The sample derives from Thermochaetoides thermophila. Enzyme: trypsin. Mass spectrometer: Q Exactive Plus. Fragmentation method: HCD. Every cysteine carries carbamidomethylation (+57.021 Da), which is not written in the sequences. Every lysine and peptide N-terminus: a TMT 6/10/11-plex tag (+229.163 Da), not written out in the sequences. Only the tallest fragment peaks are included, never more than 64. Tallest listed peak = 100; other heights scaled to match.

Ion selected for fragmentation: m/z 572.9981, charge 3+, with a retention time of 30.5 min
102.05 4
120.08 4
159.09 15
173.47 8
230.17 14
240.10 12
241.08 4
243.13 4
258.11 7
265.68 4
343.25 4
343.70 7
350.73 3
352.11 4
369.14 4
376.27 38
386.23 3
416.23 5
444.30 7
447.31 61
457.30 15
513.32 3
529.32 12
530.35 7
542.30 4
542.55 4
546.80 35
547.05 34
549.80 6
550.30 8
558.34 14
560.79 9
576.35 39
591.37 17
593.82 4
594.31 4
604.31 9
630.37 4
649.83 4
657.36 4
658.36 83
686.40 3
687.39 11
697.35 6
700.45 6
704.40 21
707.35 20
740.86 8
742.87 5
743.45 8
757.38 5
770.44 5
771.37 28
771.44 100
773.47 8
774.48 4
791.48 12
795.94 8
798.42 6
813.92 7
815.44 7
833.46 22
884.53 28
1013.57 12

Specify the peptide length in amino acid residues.
Number of residues: 11.

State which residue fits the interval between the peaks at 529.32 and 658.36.
With a residue mass of 129.04, glutamate (E) matches the gap of 129.04.

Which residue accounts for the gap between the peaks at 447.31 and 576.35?
Delta = 129.04; match: glutamate (E) (residue mass 129.04).

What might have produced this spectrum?
DALELIEQEAK - high

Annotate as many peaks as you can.
771.44 -> b5+ | 658.36 -> b4+ | 447.31 -> y2+ | 576.35 -> y3+ | 376.27 -> y1+ | 884.53 -> b6+ | 833.46 -> y5+ | 558.34 -> y3-H2O+ | 230.17 -> tag ion | 240.10 -> int(EQ-H2O) | 1013.57 -> b7+ | 529.32 -> b3+ | 687.39 -> y4-NH3+ | 743.45 -> a5+ | 815.44 -> y5-H2O+ | 258.11 -> int(EQ) | 343.70 -> y4-H2O++ | 416.23 -> b2+ | 243.13 -> int(LE) | 102.05 -> Imm-E | 630.37 -> a4+ | 686.40 -> y4-H2O+